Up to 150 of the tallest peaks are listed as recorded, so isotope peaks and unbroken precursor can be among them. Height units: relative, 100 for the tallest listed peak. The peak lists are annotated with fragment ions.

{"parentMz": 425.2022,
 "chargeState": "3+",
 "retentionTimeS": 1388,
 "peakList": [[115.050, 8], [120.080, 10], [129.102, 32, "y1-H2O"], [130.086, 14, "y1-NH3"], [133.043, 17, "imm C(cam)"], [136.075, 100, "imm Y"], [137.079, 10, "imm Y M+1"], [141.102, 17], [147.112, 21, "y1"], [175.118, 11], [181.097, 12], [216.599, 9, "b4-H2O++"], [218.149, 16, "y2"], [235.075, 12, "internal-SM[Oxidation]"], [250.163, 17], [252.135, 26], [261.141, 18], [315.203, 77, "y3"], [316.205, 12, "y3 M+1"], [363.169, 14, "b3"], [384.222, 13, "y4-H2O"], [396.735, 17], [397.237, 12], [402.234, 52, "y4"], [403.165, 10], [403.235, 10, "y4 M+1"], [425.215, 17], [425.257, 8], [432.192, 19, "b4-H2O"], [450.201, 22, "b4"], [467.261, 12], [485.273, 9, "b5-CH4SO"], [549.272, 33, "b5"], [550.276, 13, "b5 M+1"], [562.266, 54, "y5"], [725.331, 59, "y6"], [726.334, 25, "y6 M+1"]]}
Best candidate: KSM[Oxidation]SVYC[Carbamidomethyl]SPAK
ID confidence: confident
Calculated monoisotopic mass: 1272.5842 Da | Matched intensity: 77% | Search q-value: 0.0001 | From protein: Sarcoplasmic/endoplasmic reticulum calcium ATPase 1 (Atp2a1, Q8R429) | Protein positions: 492-502 | Species: Mus musculus | Neutral mass: 1272.585 Da | Order not fixed by the main ion series: K1-M3

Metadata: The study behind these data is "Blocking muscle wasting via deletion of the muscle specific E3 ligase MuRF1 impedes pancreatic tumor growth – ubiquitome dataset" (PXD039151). organism=Mus musculus. Sample details: material: tibialis anterior muscle (pooled); extract: diGly (K-ε-GG) ubiquitin remnant peptide enrichment. Digestion was done with trypsin. Note that the data were acquired on Orbitrap Fusion Lumos with HCD fragmentation.